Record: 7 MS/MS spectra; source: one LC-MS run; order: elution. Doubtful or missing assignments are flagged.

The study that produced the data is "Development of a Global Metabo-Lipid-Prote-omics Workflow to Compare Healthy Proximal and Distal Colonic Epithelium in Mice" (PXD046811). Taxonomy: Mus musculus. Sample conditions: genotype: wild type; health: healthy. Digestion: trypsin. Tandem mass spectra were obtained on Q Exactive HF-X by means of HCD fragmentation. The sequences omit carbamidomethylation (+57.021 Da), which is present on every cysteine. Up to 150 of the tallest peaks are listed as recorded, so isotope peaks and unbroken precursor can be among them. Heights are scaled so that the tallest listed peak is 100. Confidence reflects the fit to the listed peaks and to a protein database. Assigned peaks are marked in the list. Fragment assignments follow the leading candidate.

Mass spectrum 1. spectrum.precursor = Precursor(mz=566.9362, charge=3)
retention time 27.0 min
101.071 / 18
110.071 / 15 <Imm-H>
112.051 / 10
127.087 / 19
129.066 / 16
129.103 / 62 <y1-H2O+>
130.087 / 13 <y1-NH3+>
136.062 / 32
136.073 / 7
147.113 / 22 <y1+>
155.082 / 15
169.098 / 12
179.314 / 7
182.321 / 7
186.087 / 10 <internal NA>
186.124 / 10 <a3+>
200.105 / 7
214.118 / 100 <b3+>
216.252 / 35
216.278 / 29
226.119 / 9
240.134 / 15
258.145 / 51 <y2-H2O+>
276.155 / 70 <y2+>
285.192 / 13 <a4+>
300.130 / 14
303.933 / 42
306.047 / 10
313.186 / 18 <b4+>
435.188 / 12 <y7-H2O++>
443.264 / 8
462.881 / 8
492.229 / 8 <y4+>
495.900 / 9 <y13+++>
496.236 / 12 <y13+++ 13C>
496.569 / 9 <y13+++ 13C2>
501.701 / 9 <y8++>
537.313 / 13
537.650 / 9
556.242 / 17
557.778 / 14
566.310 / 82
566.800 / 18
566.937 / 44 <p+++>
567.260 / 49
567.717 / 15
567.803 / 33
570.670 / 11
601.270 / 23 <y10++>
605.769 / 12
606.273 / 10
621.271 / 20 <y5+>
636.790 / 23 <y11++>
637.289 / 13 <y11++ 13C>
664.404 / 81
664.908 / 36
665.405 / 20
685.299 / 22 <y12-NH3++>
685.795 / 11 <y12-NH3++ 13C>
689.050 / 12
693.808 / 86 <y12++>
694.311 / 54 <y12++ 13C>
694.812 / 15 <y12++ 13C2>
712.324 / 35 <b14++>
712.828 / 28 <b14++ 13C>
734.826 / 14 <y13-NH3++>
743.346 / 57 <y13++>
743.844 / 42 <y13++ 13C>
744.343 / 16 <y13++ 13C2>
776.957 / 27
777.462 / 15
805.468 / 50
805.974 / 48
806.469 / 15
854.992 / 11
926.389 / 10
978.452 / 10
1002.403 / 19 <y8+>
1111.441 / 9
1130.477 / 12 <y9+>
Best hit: GGVVNAAKDEHETDEK
Estimated confidence: 99%
Chemical formula: C69H111N21O29
Intensity explained: 51%
Backbone bonds with an ion: 10 of 15
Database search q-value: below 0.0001
Protein's organism: Mus musculus
Observed mass: 1697.787 Da

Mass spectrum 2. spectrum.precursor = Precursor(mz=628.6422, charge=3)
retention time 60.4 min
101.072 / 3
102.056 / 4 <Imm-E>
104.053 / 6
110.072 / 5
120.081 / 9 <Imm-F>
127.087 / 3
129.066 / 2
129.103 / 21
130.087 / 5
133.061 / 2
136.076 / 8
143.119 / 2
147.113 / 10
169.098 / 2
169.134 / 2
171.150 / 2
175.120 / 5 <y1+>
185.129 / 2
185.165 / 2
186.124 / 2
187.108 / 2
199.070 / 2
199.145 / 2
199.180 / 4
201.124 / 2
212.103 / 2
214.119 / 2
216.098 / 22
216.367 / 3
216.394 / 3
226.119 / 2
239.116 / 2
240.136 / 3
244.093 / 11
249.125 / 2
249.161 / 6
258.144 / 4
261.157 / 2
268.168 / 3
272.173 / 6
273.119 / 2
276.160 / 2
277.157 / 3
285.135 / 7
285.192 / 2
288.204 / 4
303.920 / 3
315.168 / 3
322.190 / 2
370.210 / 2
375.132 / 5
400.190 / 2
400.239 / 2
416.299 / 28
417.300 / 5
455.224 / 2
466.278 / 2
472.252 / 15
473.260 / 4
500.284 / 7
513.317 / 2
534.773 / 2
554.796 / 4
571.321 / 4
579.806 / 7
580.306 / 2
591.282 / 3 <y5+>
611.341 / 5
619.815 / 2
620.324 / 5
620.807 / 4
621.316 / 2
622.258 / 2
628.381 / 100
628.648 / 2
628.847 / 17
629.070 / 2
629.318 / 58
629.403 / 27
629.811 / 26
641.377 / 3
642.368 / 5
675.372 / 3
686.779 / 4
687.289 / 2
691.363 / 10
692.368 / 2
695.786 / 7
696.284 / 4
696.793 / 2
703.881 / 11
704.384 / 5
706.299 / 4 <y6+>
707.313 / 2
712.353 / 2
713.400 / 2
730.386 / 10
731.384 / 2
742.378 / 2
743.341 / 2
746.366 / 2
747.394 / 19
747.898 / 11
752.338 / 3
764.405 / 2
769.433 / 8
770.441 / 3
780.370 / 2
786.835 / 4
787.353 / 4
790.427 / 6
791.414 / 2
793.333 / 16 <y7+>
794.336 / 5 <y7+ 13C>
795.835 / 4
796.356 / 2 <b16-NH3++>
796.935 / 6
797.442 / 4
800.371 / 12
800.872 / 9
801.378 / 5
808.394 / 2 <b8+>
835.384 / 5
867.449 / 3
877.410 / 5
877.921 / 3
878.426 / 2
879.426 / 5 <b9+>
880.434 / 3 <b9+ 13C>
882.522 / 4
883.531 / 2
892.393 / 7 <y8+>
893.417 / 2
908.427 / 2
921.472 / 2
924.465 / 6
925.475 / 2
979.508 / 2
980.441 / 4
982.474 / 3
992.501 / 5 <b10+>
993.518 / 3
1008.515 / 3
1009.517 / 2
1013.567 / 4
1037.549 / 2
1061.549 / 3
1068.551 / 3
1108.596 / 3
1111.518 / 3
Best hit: TKFGSTADALVSDDEATR
Estimated confidence: 90%
Chemical formula: C78H126N22O32
Intensity explained: 8%
Backbone bonds with an ion: 7 of 17
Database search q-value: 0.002
Protein's organism: Mus musculus
Observed mass: 1882.905 Da
Further peaks fit a co-eluting peptide: FHTVRDEECSELSMVADKTEK, charge 4, m/z 628.54; its peaks: 147.113 -> y1+, 285.135 -> b2+, 620.324 -> y5+, 691.363 -> y6+, 790.427 -> y7+, 921.472 -> y8+

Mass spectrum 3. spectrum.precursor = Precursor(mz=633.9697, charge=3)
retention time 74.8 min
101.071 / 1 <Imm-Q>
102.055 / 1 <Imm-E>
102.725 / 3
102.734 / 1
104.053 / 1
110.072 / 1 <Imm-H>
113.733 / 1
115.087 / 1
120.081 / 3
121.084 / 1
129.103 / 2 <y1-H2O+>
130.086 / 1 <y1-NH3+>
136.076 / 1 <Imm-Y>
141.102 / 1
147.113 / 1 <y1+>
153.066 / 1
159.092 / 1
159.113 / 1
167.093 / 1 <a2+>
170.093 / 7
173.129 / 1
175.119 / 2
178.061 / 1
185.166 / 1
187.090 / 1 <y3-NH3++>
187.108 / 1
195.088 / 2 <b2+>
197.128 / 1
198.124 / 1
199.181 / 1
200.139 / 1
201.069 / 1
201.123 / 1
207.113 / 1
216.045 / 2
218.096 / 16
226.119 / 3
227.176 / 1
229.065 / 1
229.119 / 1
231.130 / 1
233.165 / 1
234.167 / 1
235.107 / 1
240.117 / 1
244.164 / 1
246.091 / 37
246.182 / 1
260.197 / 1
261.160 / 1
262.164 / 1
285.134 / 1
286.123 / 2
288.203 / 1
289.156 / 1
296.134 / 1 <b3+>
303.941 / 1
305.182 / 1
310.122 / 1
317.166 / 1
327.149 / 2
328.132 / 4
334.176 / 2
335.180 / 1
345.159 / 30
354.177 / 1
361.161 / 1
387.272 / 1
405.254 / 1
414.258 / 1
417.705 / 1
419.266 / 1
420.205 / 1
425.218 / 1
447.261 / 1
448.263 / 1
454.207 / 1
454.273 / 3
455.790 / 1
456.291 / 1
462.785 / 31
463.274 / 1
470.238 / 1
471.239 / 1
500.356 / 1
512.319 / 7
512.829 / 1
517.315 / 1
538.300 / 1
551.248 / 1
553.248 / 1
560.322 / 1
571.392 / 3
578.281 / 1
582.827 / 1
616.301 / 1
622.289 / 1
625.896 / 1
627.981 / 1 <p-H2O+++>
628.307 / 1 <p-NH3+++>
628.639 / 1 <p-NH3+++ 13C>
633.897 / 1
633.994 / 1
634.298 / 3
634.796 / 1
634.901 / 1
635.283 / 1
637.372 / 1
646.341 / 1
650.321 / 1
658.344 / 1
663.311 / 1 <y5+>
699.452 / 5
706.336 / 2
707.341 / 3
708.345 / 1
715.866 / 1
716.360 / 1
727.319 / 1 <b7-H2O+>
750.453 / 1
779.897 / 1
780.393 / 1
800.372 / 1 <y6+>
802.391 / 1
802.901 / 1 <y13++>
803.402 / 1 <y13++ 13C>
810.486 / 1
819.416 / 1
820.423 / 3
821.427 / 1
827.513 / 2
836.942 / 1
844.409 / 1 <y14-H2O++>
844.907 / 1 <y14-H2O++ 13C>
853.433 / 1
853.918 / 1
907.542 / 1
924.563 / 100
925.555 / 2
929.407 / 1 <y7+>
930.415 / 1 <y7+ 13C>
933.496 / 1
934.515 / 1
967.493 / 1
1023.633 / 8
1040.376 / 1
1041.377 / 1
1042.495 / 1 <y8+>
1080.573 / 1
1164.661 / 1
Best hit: GHTSYAQLLEHCLQDK
Estimated confidence: 60%
Alternatives: something else (prob. 40%)
Observed mass: 1898.887 Da
Further peaks fit a co-eluting peptide: NMVPQQALVIR, charge 2, m/z 634.86; its peaks: 175.119 -> y1+, 246.091 -> b2+, 288.203 -> y2+, 345.159 -> b3+, 387.272 -> y3+, 500.356 -> y4+, 571.392 -> y5+, 699.452 -> y6+, 827.513 -> y7+, 924.563 -> y8+, 1023.633 -> y9+

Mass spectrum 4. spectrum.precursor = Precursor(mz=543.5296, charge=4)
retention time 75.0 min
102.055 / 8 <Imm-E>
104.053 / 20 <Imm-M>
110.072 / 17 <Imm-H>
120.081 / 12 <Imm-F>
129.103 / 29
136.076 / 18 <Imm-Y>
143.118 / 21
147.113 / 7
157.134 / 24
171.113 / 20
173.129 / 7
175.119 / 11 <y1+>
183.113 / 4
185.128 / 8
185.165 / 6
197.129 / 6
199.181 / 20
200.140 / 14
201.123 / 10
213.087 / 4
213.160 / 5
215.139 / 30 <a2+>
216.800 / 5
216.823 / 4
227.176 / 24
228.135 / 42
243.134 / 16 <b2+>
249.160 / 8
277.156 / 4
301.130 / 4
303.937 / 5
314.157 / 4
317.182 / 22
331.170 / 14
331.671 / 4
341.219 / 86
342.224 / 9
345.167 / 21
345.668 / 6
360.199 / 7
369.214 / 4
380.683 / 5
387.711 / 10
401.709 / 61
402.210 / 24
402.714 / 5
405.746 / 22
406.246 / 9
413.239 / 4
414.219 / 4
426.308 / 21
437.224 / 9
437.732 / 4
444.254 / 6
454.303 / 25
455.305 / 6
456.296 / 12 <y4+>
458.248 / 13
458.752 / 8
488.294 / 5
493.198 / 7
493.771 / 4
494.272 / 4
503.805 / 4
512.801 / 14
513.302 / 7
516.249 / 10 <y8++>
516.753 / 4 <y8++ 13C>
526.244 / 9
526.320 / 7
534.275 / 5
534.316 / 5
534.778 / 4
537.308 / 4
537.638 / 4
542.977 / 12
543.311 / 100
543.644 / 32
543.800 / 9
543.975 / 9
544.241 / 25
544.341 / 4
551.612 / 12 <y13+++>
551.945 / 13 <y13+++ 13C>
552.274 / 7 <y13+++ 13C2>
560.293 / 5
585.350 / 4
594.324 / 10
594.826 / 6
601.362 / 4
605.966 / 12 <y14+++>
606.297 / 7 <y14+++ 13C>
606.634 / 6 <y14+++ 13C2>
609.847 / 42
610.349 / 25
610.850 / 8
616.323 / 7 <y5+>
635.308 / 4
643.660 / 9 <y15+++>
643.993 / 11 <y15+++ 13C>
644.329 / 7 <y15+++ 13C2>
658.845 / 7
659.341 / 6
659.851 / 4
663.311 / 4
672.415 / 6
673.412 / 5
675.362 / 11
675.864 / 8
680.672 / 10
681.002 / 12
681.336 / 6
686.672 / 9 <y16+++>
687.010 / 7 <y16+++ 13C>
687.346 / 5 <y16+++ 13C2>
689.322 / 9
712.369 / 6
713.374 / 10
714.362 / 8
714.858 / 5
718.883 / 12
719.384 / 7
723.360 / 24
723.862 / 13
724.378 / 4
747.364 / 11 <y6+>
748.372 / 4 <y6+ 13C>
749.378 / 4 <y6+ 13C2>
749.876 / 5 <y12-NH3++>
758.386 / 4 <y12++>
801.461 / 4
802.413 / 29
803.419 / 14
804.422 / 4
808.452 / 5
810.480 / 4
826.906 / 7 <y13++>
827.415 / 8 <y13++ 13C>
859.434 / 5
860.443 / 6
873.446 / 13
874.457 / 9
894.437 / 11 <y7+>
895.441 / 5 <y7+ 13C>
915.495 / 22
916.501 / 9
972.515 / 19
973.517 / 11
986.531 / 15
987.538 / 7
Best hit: LEIYHQDKIHFMCPLAR
Estimated confidence: 99%
Chemical formula: C98H151N27O25S2
Intensity explained: 19%
Backbone bonds with an ion: 11 of 16
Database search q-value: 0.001
Protein's organism: Mus musculus
Observed mass: 2170.089 Da

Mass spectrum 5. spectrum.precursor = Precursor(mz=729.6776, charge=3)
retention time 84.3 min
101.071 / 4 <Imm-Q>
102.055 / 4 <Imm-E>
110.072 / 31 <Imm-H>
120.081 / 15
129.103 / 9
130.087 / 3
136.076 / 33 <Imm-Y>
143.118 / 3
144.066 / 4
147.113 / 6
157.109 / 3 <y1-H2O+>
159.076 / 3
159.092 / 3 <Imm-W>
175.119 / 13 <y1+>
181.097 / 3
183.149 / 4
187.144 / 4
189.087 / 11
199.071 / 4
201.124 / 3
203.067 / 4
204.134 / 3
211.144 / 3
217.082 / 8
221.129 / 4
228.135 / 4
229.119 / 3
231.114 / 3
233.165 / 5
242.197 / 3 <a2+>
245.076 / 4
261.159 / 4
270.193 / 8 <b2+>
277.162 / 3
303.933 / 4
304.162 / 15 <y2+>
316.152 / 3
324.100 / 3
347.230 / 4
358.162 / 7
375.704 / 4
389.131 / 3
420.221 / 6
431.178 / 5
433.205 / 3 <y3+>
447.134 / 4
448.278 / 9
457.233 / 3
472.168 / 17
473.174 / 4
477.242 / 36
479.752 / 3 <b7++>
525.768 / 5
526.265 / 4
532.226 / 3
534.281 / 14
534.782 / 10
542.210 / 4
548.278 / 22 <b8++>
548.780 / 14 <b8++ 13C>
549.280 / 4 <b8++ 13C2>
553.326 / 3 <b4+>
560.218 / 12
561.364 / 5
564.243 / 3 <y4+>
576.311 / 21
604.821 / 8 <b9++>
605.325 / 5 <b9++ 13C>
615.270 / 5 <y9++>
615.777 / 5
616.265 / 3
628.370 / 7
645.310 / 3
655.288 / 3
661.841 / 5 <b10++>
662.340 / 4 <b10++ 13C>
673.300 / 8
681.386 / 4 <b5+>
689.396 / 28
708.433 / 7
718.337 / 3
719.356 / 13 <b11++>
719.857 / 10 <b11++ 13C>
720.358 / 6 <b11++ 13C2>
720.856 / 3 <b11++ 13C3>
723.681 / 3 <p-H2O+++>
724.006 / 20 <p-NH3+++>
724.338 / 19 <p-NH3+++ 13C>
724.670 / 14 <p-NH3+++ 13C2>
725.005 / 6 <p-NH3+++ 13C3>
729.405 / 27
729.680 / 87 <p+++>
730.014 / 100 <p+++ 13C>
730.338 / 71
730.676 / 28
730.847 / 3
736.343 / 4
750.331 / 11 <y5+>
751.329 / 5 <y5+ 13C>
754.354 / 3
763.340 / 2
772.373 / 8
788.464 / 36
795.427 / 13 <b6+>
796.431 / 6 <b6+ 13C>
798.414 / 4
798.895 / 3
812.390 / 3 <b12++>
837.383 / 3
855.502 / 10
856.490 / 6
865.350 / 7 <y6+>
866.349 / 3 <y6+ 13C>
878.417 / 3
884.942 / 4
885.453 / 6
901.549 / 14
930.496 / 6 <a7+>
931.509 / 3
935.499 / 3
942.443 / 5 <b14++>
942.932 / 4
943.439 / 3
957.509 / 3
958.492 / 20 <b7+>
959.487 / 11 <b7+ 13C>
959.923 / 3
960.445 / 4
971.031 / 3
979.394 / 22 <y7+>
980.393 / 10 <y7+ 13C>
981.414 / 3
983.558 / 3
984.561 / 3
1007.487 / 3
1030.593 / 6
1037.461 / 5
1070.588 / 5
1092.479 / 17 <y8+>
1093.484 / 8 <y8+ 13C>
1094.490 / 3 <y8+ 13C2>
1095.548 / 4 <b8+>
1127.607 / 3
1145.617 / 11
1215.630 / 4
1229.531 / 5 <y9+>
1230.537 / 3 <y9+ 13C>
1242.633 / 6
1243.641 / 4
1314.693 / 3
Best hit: RIPWQNYHLNDWMEER
Estimated confidence: 99%
Chemical formula: C98H139N29O27S
Intensity explained: 48%
Backbone bonds with an ion: 13 of 15
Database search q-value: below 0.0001
Observed mass: 2186.011 Da

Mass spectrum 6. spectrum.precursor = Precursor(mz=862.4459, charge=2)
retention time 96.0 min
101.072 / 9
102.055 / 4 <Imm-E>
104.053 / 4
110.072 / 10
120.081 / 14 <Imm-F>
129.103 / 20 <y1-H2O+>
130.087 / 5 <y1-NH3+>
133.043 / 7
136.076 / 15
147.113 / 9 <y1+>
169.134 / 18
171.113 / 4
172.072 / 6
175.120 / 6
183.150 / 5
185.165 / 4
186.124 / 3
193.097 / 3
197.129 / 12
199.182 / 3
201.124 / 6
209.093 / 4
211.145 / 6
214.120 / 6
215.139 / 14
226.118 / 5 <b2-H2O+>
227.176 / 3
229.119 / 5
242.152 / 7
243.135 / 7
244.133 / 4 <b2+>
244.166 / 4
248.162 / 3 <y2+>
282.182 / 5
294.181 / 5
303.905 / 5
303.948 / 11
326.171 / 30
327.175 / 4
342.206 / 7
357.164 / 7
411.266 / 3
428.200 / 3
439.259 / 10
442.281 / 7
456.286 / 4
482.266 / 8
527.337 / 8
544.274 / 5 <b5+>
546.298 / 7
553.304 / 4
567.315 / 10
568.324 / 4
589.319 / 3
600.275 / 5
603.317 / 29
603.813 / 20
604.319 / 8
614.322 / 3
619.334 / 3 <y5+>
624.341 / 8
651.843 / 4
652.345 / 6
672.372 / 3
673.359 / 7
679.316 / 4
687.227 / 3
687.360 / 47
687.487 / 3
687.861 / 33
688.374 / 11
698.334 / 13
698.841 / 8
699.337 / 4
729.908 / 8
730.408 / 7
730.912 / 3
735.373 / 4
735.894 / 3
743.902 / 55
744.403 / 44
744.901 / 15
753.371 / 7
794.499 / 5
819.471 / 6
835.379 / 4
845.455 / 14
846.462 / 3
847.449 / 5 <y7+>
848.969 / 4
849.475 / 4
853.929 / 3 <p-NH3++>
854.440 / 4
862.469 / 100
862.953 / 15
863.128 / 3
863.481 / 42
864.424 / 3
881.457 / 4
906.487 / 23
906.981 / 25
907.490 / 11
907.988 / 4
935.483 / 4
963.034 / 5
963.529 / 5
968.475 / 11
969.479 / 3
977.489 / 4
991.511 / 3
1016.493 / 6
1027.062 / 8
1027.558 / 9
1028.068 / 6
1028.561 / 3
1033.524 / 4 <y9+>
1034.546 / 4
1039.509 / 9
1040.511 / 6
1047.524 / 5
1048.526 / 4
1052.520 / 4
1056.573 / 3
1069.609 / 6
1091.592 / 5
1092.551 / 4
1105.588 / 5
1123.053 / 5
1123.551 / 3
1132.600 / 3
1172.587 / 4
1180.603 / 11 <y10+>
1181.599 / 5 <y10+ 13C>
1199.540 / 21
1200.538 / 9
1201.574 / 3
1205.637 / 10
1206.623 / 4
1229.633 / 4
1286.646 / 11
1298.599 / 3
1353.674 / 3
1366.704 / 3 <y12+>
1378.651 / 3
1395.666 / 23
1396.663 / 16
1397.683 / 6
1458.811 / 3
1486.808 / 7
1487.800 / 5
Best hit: DKNSVFSVLDEEITK
Estimated confidence: 90%
Chemical formula: C75H122N18O28
Intensity explained: 8%
Backbone bonds with an ion: 8 of 14
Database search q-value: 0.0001
Protein's organism: Mus musculus
Observed mass: 1722.877 Da

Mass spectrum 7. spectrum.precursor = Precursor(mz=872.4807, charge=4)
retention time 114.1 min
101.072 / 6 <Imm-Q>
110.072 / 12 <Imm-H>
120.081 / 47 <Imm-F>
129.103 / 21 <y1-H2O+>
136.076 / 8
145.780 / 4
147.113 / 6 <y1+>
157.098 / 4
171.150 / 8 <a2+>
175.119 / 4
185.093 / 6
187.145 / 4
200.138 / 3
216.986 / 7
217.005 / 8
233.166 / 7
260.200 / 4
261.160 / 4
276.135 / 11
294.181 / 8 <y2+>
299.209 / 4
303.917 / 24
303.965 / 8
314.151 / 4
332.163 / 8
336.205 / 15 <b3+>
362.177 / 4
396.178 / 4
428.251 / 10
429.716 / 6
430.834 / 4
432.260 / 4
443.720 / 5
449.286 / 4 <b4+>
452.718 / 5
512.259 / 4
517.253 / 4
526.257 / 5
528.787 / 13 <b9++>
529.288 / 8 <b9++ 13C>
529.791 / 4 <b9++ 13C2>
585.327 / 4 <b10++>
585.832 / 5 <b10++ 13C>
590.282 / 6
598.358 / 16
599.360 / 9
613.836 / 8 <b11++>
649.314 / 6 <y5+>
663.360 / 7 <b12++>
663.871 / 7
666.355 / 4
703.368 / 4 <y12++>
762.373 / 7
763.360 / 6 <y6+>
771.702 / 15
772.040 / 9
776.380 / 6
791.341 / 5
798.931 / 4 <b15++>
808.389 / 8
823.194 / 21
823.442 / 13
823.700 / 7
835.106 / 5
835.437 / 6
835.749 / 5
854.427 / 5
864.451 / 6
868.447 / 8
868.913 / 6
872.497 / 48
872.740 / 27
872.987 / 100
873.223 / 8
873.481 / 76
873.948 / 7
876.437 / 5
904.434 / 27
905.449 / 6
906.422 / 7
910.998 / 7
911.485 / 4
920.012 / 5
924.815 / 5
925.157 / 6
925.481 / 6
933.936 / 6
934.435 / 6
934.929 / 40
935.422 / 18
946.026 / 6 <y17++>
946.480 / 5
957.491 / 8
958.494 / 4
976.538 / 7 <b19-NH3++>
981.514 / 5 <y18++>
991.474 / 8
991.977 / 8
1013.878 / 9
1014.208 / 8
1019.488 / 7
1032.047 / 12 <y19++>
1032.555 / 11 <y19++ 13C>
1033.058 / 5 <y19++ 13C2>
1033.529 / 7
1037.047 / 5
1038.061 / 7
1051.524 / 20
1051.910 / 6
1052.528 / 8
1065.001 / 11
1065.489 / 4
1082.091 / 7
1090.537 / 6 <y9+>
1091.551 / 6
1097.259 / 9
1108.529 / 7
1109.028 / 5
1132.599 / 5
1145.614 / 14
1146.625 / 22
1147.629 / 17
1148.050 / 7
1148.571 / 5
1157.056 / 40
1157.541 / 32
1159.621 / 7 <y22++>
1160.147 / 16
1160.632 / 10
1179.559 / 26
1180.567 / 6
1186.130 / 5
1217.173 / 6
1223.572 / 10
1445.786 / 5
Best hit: VVHLLNDQHLGVVTAATSLITTLAQKNPEEFK
Estimated confidence: 90%
Chemical formula: C156H256N42O48
Intensity explained: 18%
Backbone bonds with an ion: 15 of 31
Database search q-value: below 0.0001
Protein's organism: Mus musculus
Observed mass: 3485.894 Da
Further peaks fit a co-eluting peptide: GLKEGIPALDNFLDKL, charge 2, m/z 871.99; its peaks: 299.209 -> b3+, 428.251 -> b4+, 598.358 -> b6+, 1145.614 -> y10+